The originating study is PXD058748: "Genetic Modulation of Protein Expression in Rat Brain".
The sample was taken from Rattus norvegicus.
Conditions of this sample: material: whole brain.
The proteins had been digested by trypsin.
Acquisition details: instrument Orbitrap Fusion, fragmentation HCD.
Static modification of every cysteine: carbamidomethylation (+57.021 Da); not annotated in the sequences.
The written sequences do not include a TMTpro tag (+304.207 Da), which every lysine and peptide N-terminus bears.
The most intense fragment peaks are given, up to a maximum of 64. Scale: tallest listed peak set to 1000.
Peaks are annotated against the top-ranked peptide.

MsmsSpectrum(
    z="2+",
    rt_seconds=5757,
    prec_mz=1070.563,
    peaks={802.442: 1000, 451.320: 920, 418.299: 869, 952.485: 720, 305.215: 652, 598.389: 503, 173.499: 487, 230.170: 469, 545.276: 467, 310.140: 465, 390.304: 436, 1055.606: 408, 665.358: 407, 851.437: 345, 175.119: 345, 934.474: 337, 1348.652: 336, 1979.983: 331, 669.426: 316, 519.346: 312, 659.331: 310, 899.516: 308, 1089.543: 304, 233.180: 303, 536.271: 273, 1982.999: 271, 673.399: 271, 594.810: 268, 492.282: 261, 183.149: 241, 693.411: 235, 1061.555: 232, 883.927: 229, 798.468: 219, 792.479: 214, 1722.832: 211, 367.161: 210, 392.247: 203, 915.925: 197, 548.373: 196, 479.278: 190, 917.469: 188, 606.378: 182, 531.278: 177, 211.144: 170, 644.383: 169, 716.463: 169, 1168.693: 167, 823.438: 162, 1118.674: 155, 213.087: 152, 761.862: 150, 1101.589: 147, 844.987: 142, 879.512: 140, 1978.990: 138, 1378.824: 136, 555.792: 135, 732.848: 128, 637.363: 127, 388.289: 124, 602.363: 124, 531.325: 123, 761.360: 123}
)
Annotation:
175.119	y1
531.325	y5
602.363	y6
673.399	y7
802.442	y8
917.469	y9
1101.589	y11
1348.652	y13
1722.832	y17
418.299	b1
519.346	b2
606.378	b3
693.411	b4
792.479	b5
879.512	b6
390.304	a1
1061.555	prec-H2O++
305.215	cleaved tag
Best hit: LTSSVSCALDEAAAALTR, confident, 99%
Modified residues: only the fixed ones
Formula: C83[13C]7H155N23[15N]2O32S
Calculated mass: 2139.1166 Da
Intensity explained: 32%
Backbone bonds with an ion: 13 of 17
Order not shown by the fragments: A8-L9, A14-T17